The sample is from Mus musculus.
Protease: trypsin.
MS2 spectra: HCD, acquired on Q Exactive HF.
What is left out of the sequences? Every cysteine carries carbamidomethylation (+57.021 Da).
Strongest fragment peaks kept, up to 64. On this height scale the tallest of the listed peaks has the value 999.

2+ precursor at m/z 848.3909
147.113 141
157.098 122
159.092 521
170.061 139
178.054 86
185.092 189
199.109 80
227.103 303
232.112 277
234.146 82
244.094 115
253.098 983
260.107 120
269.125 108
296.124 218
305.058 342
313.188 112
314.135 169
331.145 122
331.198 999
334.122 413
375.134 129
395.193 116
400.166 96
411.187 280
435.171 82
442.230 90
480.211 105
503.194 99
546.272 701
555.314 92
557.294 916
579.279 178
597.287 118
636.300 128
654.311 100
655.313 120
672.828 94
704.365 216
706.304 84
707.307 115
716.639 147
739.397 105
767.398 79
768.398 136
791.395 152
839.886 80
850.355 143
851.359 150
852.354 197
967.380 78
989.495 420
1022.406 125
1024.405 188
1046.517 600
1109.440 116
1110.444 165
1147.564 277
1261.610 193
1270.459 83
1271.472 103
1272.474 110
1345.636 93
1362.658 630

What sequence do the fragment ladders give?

At charge 2+, a precursor m/z of 848.3909 gives a neutral mass of 1694.767 Da.

y series | from C-terminus | start H2O + H+ (19.018):
y1 147.113: +128.095 = K
y2 234.146: +87.033 = S
y3 331.198: +97.052 = P
y5 557.294: +226.096 = perhaps E + P (order unknown)
y6 704.365: +147.071 = F
y7 791.395: +87.030 = S
y9 989.495: +198.100 = perhaps P + T (order unknown)
y10 1046.517: +57.022 = G
y11 1147.564: +101.047 = T
y12 1261.610: +114.046 = N
y13 1362.658: +101.048 = T
The gap from the last y ion to the whole peptide (MH+) is 333.12, which corresponds to perhaps M(+15.99) + W (order unknown)

Start at 1.007 (a proton) and follow the b series from the N-terminus:
b2 334.122: +333.115 = perhaps M(+15.99) + W (order unknown)
b3 435.171: +101.049 = T

Combined: <gap 333.115>TNTG<gap 198.100>SF<gap 226.096>PSK. These steps give only the mass of each gap.

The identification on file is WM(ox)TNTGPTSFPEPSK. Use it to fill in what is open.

WM(ox) accounts for the 333.115 gap (calc. 333.115).
PT accounts for the 198.100 gap (calc. 198.100).
PE accounts for the 226.096 gap (calc. 226.095).
Whole peptide: calculated 1694.761 Da, measured 1694.767.

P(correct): 99%
Explained peaks:
y1: 147.113
internal PS-28: 157.098
imm(W): 159.092
internal PS: 185.092
internal PT: 199.109
internal PE: 227.103
y2: 234.146
internal EPS-18: 296.124
y3-18: 313.188
internal EPS: 314.135
y3: 331.198
b2: 334.122
internal PEPS: 411.187
b3: 435.171
y4-18: 442.230
y5: 557.294
y13-18(2+): 672.828
y6: 704.365
y7: 791.395
y9: 989.495
y10: 1046.517
y11: 1147.564
y12: 1261.610
y13-17: 1345.636
y13: 1362.658